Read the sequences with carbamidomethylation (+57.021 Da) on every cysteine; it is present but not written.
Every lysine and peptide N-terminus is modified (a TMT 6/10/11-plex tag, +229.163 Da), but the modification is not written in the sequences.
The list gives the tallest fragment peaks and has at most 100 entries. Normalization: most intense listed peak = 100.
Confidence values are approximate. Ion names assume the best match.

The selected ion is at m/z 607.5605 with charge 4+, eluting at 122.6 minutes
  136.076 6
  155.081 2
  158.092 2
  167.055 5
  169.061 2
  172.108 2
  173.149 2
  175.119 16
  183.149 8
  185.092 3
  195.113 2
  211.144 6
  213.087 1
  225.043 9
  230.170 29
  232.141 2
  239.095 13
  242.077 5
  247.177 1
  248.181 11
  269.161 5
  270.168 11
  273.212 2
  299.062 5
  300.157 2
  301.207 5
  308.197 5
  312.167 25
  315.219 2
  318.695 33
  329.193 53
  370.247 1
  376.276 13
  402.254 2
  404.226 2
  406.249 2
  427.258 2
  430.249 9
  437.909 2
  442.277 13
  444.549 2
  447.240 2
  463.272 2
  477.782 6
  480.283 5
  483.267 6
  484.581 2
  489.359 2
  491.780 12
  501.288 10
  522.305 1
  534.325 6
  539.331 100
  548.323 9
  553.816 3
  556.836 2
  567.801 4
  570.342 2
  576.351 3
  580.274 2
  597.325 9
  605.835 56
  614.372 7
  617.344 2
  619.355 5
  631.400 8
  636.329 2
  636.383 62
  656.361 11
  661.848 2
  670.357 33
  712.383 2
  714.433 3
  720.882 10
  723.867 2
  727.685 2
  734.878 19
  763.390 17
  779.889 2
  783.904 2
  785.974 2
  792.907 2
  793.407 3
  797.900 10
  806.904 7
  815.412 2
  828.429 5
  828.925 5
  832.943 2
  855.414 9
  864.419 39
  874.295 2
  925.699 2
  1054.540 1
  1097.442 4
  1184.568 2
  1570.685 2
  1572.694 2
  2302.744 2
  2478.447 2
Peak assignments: 175.119 (y1), 232.141 (y2), 329.193 (y3), 442.277 (y4), 539.331 (y5), 270.168 (y5^2), 636.383 (y6), 318.695 (y6^2), 301.207 (b1), 430.249 (b2), 501.288 (b3), 614.372 (b4), 158.092 (y1-NH3), 312.167 (y3-NH3), 522.305 (y5-NH3), 619.355 (y6-NH3), 273.212 (a1), 402.254 (a2), 155.081 (internal PG), 183.149 (internal PL-CO), 185.092 (internal DP-CO), 195.113 (internal PP), 211.144 (internal PL), 213.087 (internal DP), 308.197 (internal PPL), 230.170 (cleaved tag)
Top hit: AEALM[+15.9949]RELDEEGSDPPLPGR - 90%
Molecular formula: C99[13C]4H168N27[15N]O37S
Precursor mass error: +7.3 ppm
Backbone bonds with an ion: 10 of 19
Order not fixed by the main ion series: M5-D14

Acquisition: The origin of the sample is Homo sapiens. Recorded for this sample: material: lung tissue; clinical group: never-smoker lung adenocarcinoma without EGFR or ALK alteration; extract: tryptic peptides, high-pH reversed-phase fraction, global proteome; fraction: 14. The sample was digested using trypsin. Fragment spectra were generated by HCD and measured on Q Exactive.